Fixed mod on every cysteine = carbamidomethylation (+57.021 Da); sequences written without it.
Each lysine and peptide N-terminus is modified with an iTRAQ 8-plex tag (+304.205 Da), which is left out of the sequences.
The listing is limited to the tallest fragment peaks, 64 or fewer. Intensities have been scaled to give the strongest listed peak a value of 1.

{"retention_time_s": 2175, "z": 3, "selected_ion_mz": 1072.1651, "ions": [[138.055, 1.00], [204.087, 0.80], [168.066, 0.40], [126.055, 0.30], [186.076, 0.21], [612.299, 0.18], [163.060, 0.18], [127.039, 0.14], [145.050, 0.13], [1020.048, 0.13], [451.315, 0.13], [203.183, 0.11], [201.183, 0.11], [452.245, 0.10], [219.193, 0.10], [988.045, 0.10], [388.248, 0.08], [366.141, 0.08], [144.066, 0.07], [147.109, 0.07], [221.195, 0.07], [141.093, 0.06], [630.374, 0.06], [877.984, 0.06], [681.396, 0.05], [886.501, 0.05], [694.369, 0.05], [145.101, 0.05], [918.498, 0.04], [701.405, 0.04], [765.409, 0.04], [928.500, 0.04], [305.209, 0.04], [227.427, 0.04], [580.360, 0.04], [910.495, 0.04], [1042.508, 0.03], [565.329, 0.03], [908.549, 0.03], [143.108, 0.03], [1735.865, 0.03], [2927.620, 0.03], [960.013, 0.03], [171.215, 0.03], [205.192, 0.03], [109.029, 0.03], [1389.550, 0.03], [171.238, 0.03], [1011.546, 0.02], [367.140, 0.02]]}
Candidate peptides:
* M[+15.9949]LEAYN[+1378.4757]LTEK, probability 0.90
Theoretical neutral mass: 3213.4717 Da; Intensity explained: 60%; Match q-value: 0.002
Fragment assignments: 451.315 (y1), 580.360 (y2), 681.396 (y3), 452.245 (b1), 565.329 (b2), 694.369 (b3), 765.409 (b4), 1042.508 (b6), 630.374 (b3-CH4SO), 701.405 (b4-CH4SO), 138.055 (oxonium HexNAc fragment), 144.066 (oxonium HexNAc fragment), 168.066 (oxonium HexNAc-2H2O), 186.076 (oxonium HexNAc-H2O), 204.087 (oxonium HexNAc), 366.141 (oxonium HexHexNAc), 918.498 (Y0++), 1020.048 (Y1++), 305.209 (tag ion)

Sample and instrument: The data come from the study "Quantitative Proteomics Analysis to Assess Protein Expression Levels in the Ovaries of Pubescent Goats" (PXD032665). In terms of species, the sample is from Capra hircus. Sample conditions: strain: Anhui white goat; material: ovary; itraq mix: prepubertal and pubertal ovaries. Digested with trypsin. Which instrument? Q Exactive HF.